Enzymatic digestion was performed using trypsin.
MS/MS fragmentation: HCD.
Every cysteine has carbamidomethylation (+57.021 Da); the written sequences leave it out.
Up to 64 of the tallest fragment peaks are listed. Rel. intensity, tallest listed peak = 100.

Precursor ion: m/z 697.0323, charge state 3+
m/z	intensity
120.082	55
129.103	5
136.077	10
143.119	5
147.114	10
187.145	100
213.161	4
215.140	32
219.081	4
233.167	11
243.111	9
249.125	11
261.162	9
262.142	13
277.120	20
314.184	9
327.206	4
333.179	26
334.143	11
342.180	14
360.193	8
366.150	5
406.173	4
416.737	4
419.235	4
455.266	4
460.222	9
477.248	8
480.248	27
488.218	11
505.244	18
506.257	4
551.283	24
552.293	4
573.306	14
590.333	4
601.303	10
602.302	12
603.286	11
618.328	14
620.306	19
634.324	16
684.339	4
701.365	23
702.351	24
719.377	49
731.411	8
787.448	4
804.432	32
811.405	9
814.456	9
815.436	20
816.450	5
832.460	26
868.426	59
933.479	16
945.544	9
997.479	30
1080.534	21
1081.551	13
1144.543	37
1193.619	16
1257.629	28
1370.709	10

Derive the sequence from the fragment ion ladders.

The precursor appears at m/z 697.0323 with charge 3+; its neutral mass is 2088.075 Da.

y ladder, read from the C-terminal end, beginning with water plus a proton (19.018):
y1 147.114: +128.096 = K
y2 262.142: +115.028 = D
y3 333.179: +71.037 = A
y4 480.248: +147.069 = F
y5 551.283: +71.035 = A
y7 811.405: +260.122 = a gap that could be L/I + M(+15.99), or P + Y
y8 868.426: +57.021 = G
y9 997.479: +129.053 = E
y10 1144.543: +147.064 = F
y11 1257.629: +113.086 = L/I
y12 1370.709: +113.080 = L/I
From the last y ion to the whole peptide (MH+): 718.37 = residues left unassigned

The b series goes from the N-terminus, and its starting value is a proton (1.007):
b2 215.140: +214.133 = a gap that could be L/I + T
b? 506.257: +291.117 = a gap that could be Q + Y
b? 620.306: +114.049 = N
b? 719.377: +99.071 = V
b? 832.460: +113.083 = L/I
b? 945.544: +113.084 = L/I

Partial sequence: <gap 214.133><gap 291.117>NVLLFEG<gap 260.122>AFADK. Each L may be isoleucine.

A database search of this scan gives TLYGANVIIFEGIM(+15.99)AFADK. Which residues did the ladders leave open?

214.133: TL, 214.132 by calculation
291.117: YGA, 291.122 by calculation
260.122: IM(+15.99), 260.119 by calculation
The whole peptide comes to 2088.060 Da, against 2088.075 measured.

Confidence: 0.99
Assigned peaks: 120.082 [imm. F]; 129.103 [y(1)-H2O+]; 136.077 [imm. Y]; 147.114 [y(1)+]; 187.145 [a(2)+]; 213.161 [VI internal]; 215.140 [b(2)+]; 219.081 [M(+15.99)A internal]; 233.167 [IF-CO internal]; 243.111 [GAN internal]; 249.125 [FE-CO internal]; 261.162 [IF internal]; 262.142 [y(2)+]; 277.120 [FE internal]; 327.206 [NVI internal]; 333.179 [y(3)+]; 334.143 [FEG internal]; 342.180 [GANV internal]; 360.193 [b(3)-H2O+]; 366.150 [M(+15.99)AF internal]; 406.173 [YGAN internal]; 480.248 [y(4)+]; 506.257 [b(5)+]; 551.283 [y(5)+]; 602.302 [b(6)-H2O+]; 603.286 [b(6)-NH3+]; 620.306 [b(6)+]; 634.324 [y(6)-CH4SO+]; 701.365 [b(7)-H2O+]; 702.351 [b(7)-NH3+]; 719.377 [b(7)+]; 804.432 [y(8)-CH4SO+]; 811.405 [y(7)+]; 814.456 [b(8)-H2O+]; 815.436 [b(8)-NH3+]; 832.460 [b(8)+]; 868.426 [y(8)+]; 933.479 [y(9)-CH4SO+]; 945.544 [b(9)+]; 997.479 [y(9)+]; 1144.543 [y(10)+]; 1193.619 [y(11)-CH4SO+]; 1257.629 [y(11)+]; 1370.709 [y(12)+]